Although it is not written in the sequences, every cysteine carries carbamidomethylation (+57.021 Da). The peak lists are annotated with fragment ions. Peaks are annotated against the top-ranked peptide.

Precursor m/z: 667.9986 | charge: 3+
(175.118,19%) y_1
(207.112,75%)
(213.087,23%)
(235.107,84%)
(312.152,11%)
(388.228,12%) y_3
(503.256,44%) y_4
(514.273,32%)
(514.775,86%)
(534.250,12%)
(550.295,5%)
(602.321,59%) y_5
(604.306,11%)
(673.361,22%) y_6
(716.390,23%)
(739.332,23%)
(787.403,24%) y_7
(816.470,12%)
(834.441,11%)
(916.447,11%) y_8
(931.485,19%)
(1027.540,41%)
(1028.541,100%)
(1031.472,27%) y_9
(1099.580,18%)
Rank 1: TSVNAALSNLDENAVDNVR
Match probability: 0.90
Also possible: none found
Modifications: none
Chemical formula: C81H136N26O33
Monoisotopic mass: 2000.9763 Da
Precursor error: -1.2 ppm
Share of listed intensity explained: 27%
Observed mass: 2000.974 Da

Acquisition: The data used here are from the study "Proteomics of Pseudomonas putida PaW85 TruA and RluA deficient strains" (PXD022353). The origin of the sample is Pseudomonas putida KT2440. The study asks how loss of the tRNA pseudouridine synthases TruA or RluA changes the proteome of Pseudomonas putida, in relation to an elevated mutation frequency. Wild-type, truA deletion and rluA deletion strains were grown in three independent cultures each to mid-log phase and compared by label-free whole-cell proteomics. The sample: strain: PaW85 (KT2440 isogenic); material: whole cells; genotype: wild type; medium: M9 glucose + casamino acids; time: mid-log phase. Digest: trypsin. Data were collected on LTQ Orbitrap XL.